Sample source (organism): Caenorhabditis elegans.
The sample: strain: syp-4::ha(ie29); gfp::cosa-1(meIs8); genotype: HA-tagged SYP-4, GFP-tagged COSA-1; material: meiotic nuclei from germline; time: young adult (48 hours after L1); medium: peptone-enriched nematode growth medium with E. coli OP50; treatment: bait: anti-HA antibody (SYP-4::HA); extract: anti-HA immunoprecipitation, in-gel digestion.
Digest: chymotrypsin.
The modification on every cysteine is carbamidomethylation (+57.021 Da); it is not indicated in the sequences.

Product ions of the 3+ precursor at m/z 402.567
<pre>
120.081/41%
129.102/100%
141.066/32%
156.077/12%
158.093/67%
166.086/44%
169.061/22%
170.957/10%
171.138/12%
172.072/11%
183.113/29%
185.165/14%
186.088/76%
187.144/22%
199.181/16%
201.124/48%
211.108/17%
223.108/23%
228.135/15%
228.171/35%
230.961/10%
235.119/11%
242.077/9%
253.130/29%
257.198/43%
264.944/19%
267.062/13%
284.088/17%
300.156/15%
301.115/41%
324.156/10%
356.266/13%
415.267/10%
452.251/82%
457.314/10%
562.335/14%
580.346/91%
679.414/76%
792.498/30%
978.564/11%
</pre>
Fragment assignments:
166.086 y1
223.108 y2
324.156 y3
452.251 y4
580.346 y5
679.414 y6
792.498 y7
978.564 y9
228.135 b2
562.335 y5-H2O
211.108 b2-NH3
300.156 internal-ADI
301.115 internal-NAD
356.266 internal-VKK
415.267 internal-KKTG
457.314 internal-VKKT
120.081 imm F
Candidate peptides: {"LNADIVKKTGF": 0.99}
Mods: none
Molecular formula: C55H92N14O16
Theoretical neutral mass: 1204.6816 Da
Explained intensity: 45%
Backbone bonds with an ion: 8 of 10
Protein's organism: Caenorhabditis elegans
Measured neutral mass: 1204.679 Da
Order not shown by the fragments: L1-N2, A3-D4